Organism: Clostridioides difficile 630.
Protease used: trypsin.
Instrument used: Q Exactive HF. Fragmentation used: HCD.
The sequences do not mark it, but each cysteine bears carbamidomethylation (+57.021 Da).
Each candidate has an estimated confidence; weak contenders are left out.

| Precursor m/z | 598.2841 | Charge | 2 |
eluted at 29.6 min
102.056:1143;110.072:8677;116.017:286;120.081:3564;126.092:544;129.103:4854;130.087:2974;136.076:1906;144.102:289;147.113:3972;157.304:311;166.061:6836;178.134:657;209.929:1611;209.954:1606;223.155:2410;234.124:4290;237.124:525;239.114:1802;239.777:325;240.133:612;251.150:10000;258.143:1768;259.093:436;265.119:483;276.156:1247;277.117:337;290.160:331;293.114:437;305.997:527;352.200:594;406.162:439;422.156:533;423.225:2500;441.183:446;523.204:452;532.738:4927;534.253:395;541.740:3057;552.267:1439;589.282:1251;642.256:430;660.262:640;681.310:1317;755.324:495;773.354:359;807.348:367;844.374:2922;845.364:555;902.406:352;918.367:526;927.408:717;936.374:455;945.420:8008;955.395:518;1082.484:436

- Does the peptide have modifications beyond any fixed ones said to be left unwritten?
  No, nothing to report.

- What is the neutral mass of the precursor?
  Computed: 1194.554 Da. Method: (m/z − 1.00728) × 2.

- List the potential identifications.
  IHTYEEFEK, probability 99%

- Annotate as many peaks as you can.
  {"102.056": "imm E", "110.072": "imm H", "120.081": "imm F", "129.103": "y1-H2O+", "130.087": "y1-NH3+", "136.076": "imm Y", "147.113": "y1+", "223.155": "a2+", "237.124": "internal-TY-CO", "239.114": "internal-HT", "251.150": "b2+", "258.143": "y2-H2O+", "259.093": "internal-EE", "265.119": "internal-TY", "276.156": "y2+", "277.117": "internal-EF", "293.114": "internal-YE", "352.200": "b3+", "406.162": "internal-EEF", "422.156": "internal-YEE", "423.225": "y3+", "523.204": "internal-TYEE", "532.738": "y8-H2O++", "534.253": "y4-H2O+", "541.740": "y8++", "552.267": "y4+", "589.282": "prec-H2O++", "681.310": "y5+", "773.354": "b6+", "844.374": "y6+", "902.406": "b7-H2O+", "927.408": "y7-H2O+", "945.420": "y7+", "1082.484": "y8+"}

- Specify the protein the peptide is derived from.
  Heme chaperone HemW (hemN, Q182E9), residues 148 to 156.